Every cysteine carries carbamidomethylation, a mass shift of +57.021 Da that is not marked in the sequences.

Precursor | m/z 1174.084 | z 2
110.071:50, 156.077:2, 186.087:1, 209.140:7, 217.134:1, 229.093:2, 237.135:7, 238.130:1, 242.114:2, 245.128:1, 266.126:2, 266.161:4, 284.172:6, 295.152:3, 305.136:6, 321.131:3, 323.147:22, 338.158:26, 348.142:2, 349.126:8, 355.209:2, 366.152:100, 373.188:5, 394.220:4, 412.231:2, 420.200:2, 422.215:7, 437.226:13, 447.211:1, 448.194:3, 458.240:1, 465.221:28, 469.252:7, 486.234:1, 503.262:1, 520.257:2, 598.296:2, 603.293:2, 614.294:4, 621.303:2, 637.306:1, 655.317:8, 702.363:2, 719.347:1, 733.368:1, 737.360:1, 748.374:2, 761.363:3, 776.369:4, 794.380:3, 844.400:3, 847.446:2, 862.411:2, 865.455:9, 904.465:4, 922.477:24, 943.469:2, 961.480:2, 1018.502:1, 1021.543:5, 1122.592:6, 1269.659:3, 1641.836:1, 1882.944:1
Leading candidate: [+43.0058]-GQHVPGSPFQFTVGPLGEGGAHK - firm, 99%
Modified residues: carbamylation on the N-terminus
Chemical formula: C105H155N31O31
Calculated mass: 2346.1505 Da
Precursor neutral mass: 2346.153 Da
Stretches of unproven order: G1-Q2, P5-S7, P8-Q10, P15-L16, H22-K23
Matched peaks:
- y2, 284.172
- y3, 355.209
- y4, 412.231
- y5, 469.252
- y6, 598.296
- y7, 655.317
- y9, 865.455
- y10, 922.477
- y11, 1021.543
- y12, 1122.592
- y13, 1269.659
- y16, 1641.836
- y19, 1882.944
- b2, 229.093
- b3, 366.152
- b4, 465.221
- y2-H2O, 266.161
- y4-H2O, 394.220
- y7-H2O, 637.306
- y9-H2O, 847.446
- y10-H2O, 904.465
- b3-H2O, 348.142
- b3-NH3, 349.126
- b4-H2O, 447.211
- b4-NH3, 448.194
- a3, 338.158
- a4, 437.226
- int(GGA), 186.087
- int(HV-CO), 209.140
- int(PF-CO), 217.134
- int(HV), 237.135
- int(QH-CO), 238.130
- int(PGS), 242.114
- int(PF), 245.128
- int(QH), 266.126
- int(GGAH), 323.147
- int(PFQ), 373.188
- int(PGSPF), 486.234
- int(PFQF), 520.257
- int(PGSPFQ), 614.294
- int(PFQFT), 621.303
- imm H, 110.071

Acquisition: The biological source of the sample is Homo sapiens. Sample details: clinical group: histologically normal; time: adult; material: CD4+ T cells; extract: basic reversed-phase peptide fractionation; method: basic reversed-phase fractionation, LTQ Orbitrap Velos; fraction: 13. Digestion: trypsin. Spectra were acquired by HCD fragmentation.